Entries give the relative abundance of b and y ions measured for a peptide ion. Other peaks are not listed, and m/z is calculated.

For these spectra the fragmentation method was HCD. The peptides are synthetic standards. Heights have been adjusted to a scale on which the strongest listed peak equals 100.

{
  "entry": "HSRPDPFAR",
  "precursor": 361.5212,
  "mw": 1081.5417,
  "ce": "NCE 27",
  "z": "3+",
  "peaks": {"175.119": [14, "y1"],"191.103": [3, "b3^2+"],"225.098": [2, "b2"],"239.630": [1, "b4^2+"],"245.642": [3, "y4^2+"],"246.156": [5, "y2"],"297.143": [100, "b5^2+"],"345.670": [3, "b6^2+"],"351.682": [2, "y6^2+"],"381.199": [1, "b3"],"393.224": [5, "y3"],"419.204": [3, "b7^2+"],"429.733": [3, "y7^2+"],"454.722": [1, "b8^2+"],"473.249": [44, "y8^2+"],"490.277": [95, "y4"],"593.279": [2, "b5"],"605.304": [1, "y5"],"702.357": [3, "y6"]}
}

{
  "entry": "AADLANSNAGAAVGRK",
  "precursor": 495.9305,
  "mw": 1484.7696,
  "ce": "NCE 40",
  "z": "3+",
  "peaks": {"143.081": [75, "b2"],"147.113": [34, "y1"],"258.108": [100, "b3"],"301.193": [4, "y6^2+"],"360.235": [36, "y3"],"365.222": [6, "y8^2+"],"371.193": [11, "b4"],"422.243": [4, "y9^2+"],"442.230": [6, "b5"],"459.304": [29, "y4"],"465.759": [18, "y10^2+"],"522.781": [24, "y11^2+"],"530.341": [46, "y5"],"558.299": [24, "y12^2+"],"601.378": [24, "y6"],"614.841": [5, "y13^2+"],"658.399": [95, "y7"],"672.355": [5, "y14^2+"],"729.437": [51, "y8"],"843.480": [30, "y9"],"930.512": [26, "y10"],"1044.554": [20, "y11"],"1115.592": [7, "y12"]}
}

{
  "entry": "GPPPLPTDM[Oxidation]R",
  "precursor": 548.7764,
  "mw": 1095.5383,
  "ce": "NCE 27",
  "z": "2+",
  "peaks": {"155.081": [65, "b2"],"175.119": [1, "y1"],"252.134": [22, "b3"],"318.145": [1, "y5^2+"],"322.154": [15, "y2"],"349.187": [3, "b4"],"374.687": [1, "y6^2+"],"423.213": [2, "y7^2+"],"437.181": [1, "y3"],"462.271": [9, "b5"],"471.739": [73, "y8^2+"],"520.266": [7, "y9^2+"],"538.229": [1, "y4"],"635.282": [20, "y5"],"748.366": [4, "y6"],"775.398": [3, "b8"],"845.419": [61, "y7"],"942.471": [100, "y8"]}
}

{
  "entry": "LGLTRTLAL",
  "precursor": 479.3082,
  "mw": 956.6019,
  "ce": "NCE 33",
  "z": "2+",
  "peaks": {"132.102": [30, "y1"],"171.113": [13, "b2"],"203.139": [17, "y2"],"284.197": [1, "b3"],"321.700": [2, "b6^2+"],"378.242": [1, "b7^2+"],"385.245": [1, "b4"],"394.255": [1, "y7^2+"],"413.761": [1, "b8^2+"],"417.271": [1, "y4"],"541.346": [6, "b5"],"573.372": [7, "y5"],"642.393": [19, "b6"],"674.420": [43, "y6"],"755.477": [22, "b7"],"787.504": [31, "y7"],"826.515": [30, "b8"],"844.525": [100, "y8"]}
}

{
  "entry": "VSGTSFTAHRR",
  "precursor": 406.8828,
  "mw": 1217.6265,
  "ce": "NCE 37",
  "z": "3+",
  "peaks": {"175.119": [94, "y1"],"187.108": [17, "b2"],"234.643": [2, "y3^2+"],"270.162": [6, "y4^2+"],"320.686": [7, "y5^2+"],"331.220": [2, "y2"],"394.220": [12, "y6^2+"],"437.736": [20, "y7^2+"],"468.279": [8, "y3"],"488.260": [17, "y8^2+"],"516.770": [45, "y9^2+"],"539.316": [9, "y4"],"560.286": [100, "y10^2+"],"640.364": [13, "y5"],"787.432": [6, "y6"],"874.464": [5, "y7"]}
}

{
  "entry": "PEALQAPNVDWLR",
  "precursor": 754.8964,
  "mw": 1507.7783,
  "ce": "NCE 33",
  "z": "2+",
  "peaks": {"175.119": [14, "y1"],"227.103": [61, "b2"],"288.203": [5, "y2"],"298.140": [100, "b3"],"411.224": [23, "b4"],"450.240": [3, "y7^2+"],"474.282": [26, "y3"],"539.282": [14, "b5"],"589.309": [6, "y4"],"610.320": [11, "b6"],"688.378": [4, "y5"],"707.372": [1, "b7"],"802.421": [6, "y6"],"899.473": [88, "y7"],"970.510": [51, "y8"],"1098.569": [36, "y9"],"1211.653": [15, "y10"],"1282.690": [19, "y11"],"1411.733": [5, "y12"]}
}

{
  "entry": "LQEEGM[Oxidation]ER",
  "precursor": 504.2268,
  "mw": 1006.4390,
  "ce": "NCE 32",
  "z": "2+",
  "peaks": {"175.119": [13, "y1"],"242.150": [43, "b2"],"304.162": [5, "y2"],"508.218": [29, "y4"],"637.261": [27, "y5"],"766.304": [100, "y6"],"894.362": [15, "y7"]}
}

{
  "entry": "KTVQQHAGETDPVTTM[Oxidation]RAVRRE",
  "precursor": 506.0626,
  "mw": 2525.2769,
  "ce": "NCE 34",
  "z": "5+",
  "peaks": {"148.060": [9, "y1"],"230.150": [2, "b2"],"304.162": [1, "y2"],"329.218": [1, "b3"],"361.701": [12, "b6^2+"],"379.205": [1, "y9^3+"],"397.219": [5, "b7^2+"],"425.730": [2, "b8^2+"],"431.546": [1, "b12^3+"],"444.579": [100, "y11^3+"],"482.921": [2, "y12^3+"],"490.251": [15, "b9^2+"],"498.251": [2, "b14^3+"],"516.603": [6, "y13^3+"],"517.780": [1, "y8^2+"],"540.775": [3, "b10^2+"],"568.304": [15, "y9^2+"],"578.625": [17, "y15^3+"],"585.336": [4, "b5"],"598.289": [25, "b11^2+"],"602.304": [13, "y16^3+"],"617.838": [3, "y10^2+"],"646.815": [1, "b12^2+"],"647.990": [5, "y17^3+"],"666.364": [16, "y11^2+"],"690.676": [1, "y18^3+"],"722.394": [2, "b6"],"723.878": [2, "y12^2+"],"733.363": [4, "y19^3+"],"774.402": [2, "y13^2+"],"867.434": [2, "y15^2+"],"902.952": [1, "y16^2+"]}
}

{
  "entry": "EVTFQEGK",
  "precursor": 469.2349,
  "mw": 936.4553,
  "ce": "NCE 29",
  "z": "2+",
  "peaks": {"147.113": [5, "y1"],"204.134": [27, "y2"],"229.118": [14, "b2"],"304.656": [10, "y5^2+"],"330.166": [1, "b3"],"333.177": [28, "y3"],"355.179": [19, "y6^2+"],"404.714": [1, "y7^2+"],"461.235": [52, "y4"],"608.304": [57, "y5"],"709.352": [100, "y6"],"808.420": [2, "y7"]}
}

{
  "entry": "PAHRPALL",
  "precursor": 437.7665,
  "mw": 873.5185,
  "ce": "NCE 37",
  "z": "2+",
  "peaks": {"132.102": [100, "y1"],"169.097": [27, "b2"],"231.632": [7, "b4^2+"],"245.186": [6, "y2"],"280.159": [3, "b5^2+"],"306.156": [4, "b3"],"315.677": [20, "b6^2+"],"353.722": [11, "y6^2+"],"372.219": [3, "b7^2+"],"389.240": [5, "y7^2+"],"413.276": [7, "y4"],"462.257": [22, "b4"],"569.377": [21, "y5"],"630.347": [18, "b6"],"706.436": [50, "y6"],"743.431": [4, "b7"],"777.473": [70, "y7"]}
}